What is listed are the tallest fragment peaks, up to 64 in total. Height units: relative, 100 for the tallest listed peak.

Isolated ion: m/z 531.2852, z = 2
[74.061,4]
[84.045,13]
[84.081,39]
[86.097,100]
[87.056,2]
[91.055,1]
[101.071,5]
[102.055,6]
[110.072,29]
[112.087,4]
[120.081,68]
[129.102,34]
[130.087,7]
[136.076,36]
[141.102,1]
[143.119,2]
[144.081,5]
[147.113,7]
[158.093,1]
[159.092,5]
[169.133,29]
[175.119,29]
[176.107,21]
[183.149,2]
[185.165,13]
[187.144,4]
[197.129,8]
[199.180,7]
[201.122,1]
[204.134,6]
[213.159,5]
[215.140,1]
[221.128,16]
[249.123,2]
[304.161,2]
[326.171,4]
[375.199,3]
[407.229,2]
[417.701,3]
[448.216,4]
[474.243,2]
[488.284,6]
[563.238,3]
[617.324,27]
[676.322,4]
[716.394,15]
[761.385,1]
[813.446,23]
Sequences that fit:
* FTPVELAER - 99%
Mods: none | Molecular formula: C48H76N12O15 | Mass error: +0.5 ppm | Intensity explained: 59% | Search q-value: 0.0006 | Measured neutral mass: 1060.556 Da | Order taken from the database: F1-T2
Labelled peaks: y1 at 175.119, y2 at 304.161, y3 at 375.199, y4 at 488.284, y5 at 617.324, y6 at 716.394, y7 at 813.446, y7++ at 407.229, b2 at 249.123, y1-NH3 at 158.093, a2 at 221.128, int. PV-CO at 169.133, int. PV at 197.129, int. PVE at 326.171, imm. T at 74.061, imm. E-H2O at 84.045, imm. L/I at 86.097, imm. E at 102.055, imm. R-NH3 at 112.087, imm. F at 120.081

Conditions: The sample was obtained from Arabidopsis thaliana. Experimental condition: strain: Col-0; material: roots; treatment: naphthyl acetic acid; dose: 5 µM; time: 3 days after treatment (17 days growth); medium: 0.3x Murashige and Skoog, 1% sucrose, liquid; extract: anti-GFP co-immunoprecipitation of crosslinked microsomes. Protease: trypsin. Instrument | Q Exactive.